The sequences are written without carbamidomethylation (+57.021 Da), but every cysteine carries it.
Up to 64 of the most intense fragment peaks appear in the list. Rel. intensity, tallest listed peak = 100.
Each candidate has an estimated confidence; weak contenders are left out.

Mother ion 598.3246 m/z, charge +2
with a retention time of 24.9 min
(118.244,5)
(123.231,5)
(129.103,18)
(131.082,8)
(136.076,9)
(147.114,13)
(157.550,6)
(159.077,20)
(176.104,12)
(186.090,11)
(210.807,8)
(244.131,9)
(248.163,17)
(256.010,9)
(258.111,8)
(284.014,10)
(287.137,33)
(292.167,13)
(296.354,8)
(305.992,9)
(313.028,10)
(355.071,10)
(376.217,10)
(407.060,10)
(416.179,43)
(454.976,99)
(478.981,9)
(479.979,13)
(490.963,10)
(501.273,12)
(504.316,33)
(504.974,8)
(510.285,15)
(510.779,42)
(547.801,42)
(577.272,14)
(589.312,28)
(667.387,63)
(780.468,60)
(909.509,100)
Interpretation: TGQEIYKQTK 99%
Modifications: none; Theoretical neutral mass: 1194.6245 Da; Precursor mass error: +8.5 ppm; Cleavages seen: 9 of 9; Measured neutral mass: 1194.635 Da
What each peak is:
| m/z | ion |
|---|---|
| 129.10 | y1-H2O+ |
| 131.08 | a2+ |
| 136.08 | immonium Y |
| 147.11 | y1+ |
| 159.08 | b2+ |
| 186.09 | int GQ |
| 248.16 | y2+ |
| 258.11 | int QE |
| 287.14 | b3+ |
| 292.17 | int YK |
| 376.22 | y3+ |
| 416.18 | b4+ |
| 504.32 | y4+ |
| 510.29 | y8-H2O++ |
| 510.78 | y8-NH3++ |
| 547.80 | y9++ |
| 589.31 | parent-H2O++ |
| 667.39 | y5+ |
| 780.47 | y6+ |
| 909.51 | y7+ |

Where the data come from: Derived from Homo sapiens. Protease used: trypsin. The fragmentation method was HCD.